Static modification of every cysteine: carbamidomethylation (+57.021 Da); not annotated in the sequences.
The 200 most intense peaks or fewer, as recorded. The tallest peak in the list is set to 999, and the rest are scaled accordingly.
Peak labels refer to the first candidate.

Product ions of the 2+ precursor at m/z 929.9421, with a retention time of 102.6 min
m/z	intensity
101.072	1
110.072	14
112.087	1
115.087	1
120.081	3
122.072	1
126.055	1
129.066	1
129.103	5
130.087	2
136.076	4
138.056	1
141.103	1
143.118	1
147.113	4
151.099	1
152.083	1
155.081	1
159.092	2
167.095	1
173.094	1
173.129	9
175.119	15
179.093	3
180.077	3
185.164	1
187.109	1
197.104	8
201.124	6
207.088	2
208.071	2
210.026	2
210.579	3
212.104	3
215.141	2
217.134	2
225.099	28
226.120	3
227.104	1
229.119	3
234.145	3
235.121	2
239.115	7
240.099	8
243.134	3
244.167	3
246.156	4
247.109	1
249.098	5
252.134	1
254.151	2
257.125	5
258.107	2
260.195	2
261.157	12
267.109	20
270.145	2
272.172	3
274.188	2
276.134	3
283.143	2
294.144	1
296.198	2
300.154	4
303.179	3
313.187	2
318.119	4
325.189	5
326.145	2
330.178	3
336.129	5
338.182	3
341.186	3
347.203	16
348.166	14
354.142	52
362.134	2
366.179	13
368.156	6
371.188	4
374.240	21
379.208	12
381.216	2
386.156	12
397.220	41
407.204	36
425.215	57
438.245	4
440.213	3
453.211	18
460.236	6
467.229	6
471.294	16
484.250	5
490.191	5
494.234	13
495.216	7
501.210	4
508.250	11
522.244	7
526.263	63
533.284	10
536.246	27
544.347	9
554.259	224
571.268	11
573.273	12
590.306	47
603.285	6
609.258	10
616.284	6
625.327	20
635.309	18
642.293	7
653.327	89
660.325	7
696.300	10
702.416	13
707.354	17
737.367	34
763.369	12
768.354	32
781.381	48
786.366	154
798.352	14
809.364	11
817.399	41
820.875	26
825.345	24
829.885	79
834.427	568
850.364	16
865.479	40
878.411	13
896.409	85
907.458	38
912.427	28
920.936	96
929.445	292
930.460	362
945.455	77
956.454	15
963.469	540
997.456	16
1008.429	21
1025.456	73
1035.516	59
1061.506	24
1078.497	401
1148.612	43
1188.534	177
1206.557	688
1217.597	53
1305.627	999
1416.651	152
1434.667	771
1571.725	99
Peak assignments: y1 at 175.119, y2 at 246.156, y3 at 347.203, y4 at 533.284, y5 at 590.306, y6 at 737.367, y7 at 834.427, y8 at 963.469, y9 at 1078.497, y10 at 1206.557, y11 at 1305.627, y12 at 1434.667, y13 at 1571.725, y13(2+) at 786.366, y14(2+) at 829.885, b2 at 201.124, b4 at 425.215, b5 at 554.259, b6 at 653.327, b7 at 781.381, b8 at 896.409, b9 at 1025.456, y3-NH3 at 330.178, y5-NH3 at 573.273, y7-NH3 at 817.399, y8-H2O at 945.455, y10-H2O at 1188.534, y12-H2O at 1416.651, y14-H2O(2+) at 820.875, b3-H2O at 270.145, b4-H2O at 407.204, b5-H2O at 536.246, b6-H2O at 635.309, b7-H2O at 763.369, b9-NH3 at 1008.429, a2 at 173.129, a4 at 397.220, a5 at 526.263, a6 at 625.327, a9 at 997.456, p-H2O(2+) at 920.936, internal TA-H2O at 155.081, internal TA at 173.094, internal SH-CO at 197.104, internal SH-H2O at 207.088, internal SH at 225.099, internal EP at 227.104, internal EV at 229.119, internal HE-CO at 239.115, internal HE-H2O at 249.098, internal HE at 267.109, internal SHE-H2O at 336.129, internal LSH at 338.182, internal HEV-H2O at 348.166, internal SHE at 354.142, internal HEV at 366.179, internal SHEV at 453.211, internal LSHE at 467.229, internal HEVQ at 494.234, imm Q at 101.072, imm H at 110.072, imm R-NH3 at 112.087, imm F at 120.081, imm W at 159.092
Candidates, best first:
1. SLSHEVQDEPFGWTAR, very strong, 99%
Modified residues: none; Intensity explained: 81%; Bond coverage: 14 of 15; Measured neutral mass: 1857.870 Da; Residues the ladder does not order: S1-L2

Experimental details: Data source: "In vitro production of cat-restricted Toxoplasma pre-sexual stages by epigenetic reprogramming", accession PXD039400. The study covers Homo sapiens and Toxoplasma gondii RH. Sample conditions: strain: RH AP2XII-1 mAID / AP2XI-2 mAID; material: infected human foreskin fibroblast cells; genotype: AP2XII-1 and AP2XI-2 conditional double knockdown (auxin-inducible degron); treatment: indole-3-acetic acid (AP2 depletion); time: 48 h; medium: DMEM with 10% fetal bovine serum. Peptides were generated by digestion with trypsin. Which instrument? Q Exactive HF.